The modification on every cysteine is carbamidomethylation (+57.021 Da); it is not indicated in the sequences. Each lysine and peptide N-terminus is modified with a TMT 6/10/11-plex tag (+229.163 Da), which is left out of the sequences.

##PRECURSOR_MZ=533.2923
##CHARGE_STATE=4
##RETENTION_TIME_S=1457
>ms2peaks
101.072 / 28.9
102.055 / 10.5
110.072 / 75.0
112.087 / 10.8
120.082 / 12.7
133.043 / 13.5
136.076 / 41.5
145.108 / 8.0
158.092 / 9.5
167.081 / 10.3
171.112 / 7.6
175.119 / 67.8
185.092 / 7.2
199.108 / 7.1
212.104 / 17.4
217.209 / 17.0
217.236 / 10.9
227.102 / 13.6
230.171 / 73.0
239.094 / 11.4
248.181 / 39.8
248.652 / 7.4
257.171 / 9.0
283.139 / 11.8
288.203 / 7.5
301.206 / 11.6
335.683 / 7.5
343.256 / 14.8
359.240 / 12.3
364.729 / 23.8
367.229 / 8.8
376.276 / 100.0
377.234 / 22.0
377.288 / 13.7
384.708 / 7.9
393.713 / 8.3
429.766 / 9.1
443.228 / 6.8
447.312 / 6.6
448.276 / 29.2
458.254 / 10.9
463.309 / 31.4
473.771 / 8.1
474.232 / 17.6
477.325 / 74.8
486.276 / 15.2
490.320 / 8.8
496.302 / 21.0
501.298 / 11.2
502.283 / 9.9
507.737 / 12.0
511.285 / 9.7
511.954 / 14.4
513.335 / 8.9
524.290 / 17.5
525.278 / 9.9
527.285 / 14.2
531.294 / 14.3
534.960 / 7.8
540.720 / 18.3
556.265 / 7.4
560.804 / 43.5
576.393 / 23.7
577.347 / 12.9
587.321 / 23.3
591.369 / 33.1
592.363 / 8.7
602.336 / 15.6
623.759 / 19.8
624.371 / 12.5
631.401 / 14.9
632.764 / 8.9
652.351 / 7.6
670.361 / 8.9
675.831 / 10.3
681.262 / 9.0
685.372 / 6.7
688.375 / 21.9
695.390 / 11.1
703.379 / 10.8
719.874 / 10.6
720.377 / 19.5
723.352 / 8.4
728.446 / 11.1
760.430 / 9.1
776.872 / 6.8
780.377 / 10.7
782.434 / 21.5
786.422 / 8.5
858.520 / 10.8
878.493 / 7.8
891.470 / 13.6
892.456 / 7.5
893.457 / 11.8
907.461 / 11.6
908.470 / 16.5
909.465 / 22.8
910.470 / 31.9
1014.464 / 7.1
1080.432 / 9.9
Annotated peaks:
ion	m/z
y1	376.276
y2	477.325
y3	576.393
y6	858.520
y6^2	429.766
b3	531.294
b4	602.336
b5	703.379
y16-H2O^2	891.470
b5-H2O	685.372
b6-H2O	786.422
imm. E	102.055
tag ion	230.171
Likeliest peptide: TEAATTAGNPEPNAVTK
Reliability: 0.90
PTMs: only the fixed ones
Calculated monoisotopic mass: 2129.1370 Da
Precursor error: +1.4 ppm
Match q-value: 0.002
Taxon: Rattus norvegicus
Order taken from the database: T1-A3, T6-E11, P12-A14

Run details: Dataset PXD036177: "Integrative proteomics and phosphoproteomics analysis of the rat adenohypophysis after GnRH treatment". The sample material stems from Rattus norvegicus. Adenohypophysis lysed in 8 M urea, reduced, alkylated, trypsin digested, TMT labelled, high-pH reverse-phase fractionated, IMAC phosphopeptide enrichment; EASY-nLC 1200 nanoLC coupled to Q Exactive HF-X, DDA, MaxQuant. Sample conditions: material: adenohypophysis; multiplexed conditions: negative control and GnRH (gonadorelin) treated. The digest was prepared with trypsin. How were the ions fragmented? By HCD.